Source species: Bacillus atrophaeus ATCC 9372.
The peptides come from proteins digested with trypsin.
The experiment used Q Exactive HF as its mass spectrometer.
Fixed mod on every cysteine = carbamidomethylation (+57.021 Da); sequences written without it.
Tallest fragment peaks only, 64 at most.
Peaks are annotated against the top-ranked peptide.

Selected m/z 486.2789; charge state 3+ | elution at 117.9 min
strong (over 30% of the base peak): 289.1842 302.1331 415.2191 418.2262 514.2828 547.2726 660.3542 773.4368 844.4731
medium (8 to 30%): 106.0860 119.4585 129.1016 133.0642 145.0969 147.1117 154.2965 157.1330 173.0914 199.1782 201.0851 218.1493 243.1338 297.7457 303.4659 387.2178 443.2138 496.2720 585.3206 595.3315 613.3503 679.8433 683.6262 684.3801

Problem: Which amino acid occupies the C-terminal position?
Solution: Lysine (K)

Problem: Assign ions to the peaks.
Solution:
147.11 → y(1) +K
218.15 → y(2) +A
289.18 → y(3) +A
145.10 → y(3) 2+
418.23 → y(4) +E
547.27 → y(5) +E
660.35 → y(6) +I
773.44 → y(7) +I
387.22 → y(7) 2+
844.47 → y(8) +A
173.09 → b(2) +TA
302.13 → b(3) +E
415.22 → b(4) +I
514.28 → b(5) +V
613.35 → b(6) +V
684.38 → b(7) +A
129.10 → y(1)-H2O
496.27 → b(5)-H2O
595.33 → b(6)-H2O
201.09 → AE internal
243.13 → EI internal
443.21 → IEEA internal

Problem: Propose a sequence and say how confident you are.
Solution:
1. TAEIVVAIIEEAAK | firm, 99%